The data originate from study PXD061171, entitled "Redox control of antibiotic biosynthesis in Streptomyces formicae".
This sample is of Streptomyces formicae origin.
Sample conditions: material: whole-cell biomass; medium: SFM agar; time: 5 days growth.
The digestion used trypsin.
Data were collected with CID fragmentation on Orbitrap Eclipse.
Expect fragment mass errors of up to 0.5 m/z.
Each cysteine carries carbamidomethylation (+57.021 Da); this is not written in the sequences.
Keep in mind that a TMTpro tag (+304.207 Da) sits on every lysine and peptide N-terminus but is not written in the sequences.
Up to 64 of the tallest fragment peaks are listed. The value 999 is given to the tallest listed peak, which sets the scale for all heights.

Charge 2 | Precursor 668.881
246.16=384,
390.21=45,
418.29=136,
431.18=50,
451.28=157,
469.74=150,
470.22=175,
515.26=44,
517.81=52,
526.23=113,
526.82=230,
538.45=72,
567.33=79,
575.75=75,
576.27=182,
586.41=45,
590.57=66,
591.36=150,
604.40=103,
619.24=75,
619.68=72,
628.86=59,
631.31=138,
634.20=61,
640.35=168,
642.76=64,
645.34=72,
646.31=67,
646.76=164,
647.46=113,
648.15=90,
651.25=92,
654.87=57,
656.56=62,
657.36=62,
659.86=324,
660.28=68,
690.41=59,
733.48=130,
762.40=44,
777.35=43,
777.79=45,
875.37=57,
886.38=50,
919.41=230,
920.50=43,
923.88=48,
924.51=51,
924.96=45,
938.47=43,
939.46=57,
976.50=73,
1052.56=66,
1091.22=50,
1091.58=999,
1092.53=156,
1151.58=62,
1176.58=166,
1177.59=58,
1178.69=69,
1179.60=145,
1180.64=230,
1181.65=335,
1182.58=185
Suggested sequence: LWASLTDAR - 0.98
Modified residues: only the fixed ones
Calculated monoisotopic mass: 1335.7471 Da
Intensity explained: 42%
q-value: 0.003
Peaks accounted for:
- 246.16: y2
- 390.21: a1
- 418.29: b1
- 451.28: y8-H2O^2
- 576.27: a2
- 586.41: b2-H2O
- 604.40: b2
- 645.34: y6-NH3
- 647.46: a3
- 659.86: precursor-H2O^2
- 733.48: y7
- 762.40: b4
- 919.41: y8
- 920.50: y8 M+1
- 976.50: b6
- 1091.58: b7
- 1092.53: b7 M+1